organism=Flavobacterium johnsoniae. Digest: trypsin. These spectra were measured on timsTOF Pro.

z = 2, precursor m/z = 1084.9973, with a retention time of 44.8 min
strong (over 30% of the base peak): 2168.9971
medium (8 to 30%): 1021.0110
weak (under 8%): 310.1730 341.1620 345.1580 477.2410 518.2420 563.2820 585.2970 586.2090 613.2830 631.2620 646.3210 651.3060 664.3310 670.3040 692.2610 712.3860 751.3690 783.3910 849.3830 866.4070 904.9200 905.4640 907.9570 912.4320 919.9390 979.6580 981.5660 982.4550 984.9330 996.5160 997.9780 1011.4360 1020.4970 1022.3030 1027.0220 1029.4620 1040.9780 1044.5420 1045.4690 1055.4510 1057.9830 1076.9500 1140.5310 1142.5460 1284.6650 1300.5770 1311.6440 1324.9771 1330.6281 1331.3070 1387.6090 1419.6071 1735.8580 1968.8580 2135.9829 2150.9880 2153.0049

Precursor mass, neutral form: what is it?
Applying (m/z − 1.00728) × 2 yields 2167.980 Da.

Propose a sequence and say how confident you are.
ISTNFTSDYLDELGSESYK
Conf.: 0.99

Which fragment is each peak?
310.1730 -> y2; 563.2820 -> b5; 613.2830 -> y5; 646.3210 -> b6-H2O; 664.3310 -> b6; 670.3040 -> y6; 751.3690 -> b7; 783.3910 -> y7; 912.4320 -> y8; 984.9330 -> y17 2+; 1011.4360 -> b9-H2O; 1029.4620 -> b9; 1140.5310 -> y10; 1142.5460 -> b10; 1968.8580 -> y17; 2168.9971 -> parent

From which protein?
TonB-dependent receptor (SAMN05444388_101576, A0A1M5GUY3), residues 880 to 898; the same sequence is also encoded elsewhere (other genes: 1).

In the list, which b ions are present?
b5, b6, b7, b9 and b10.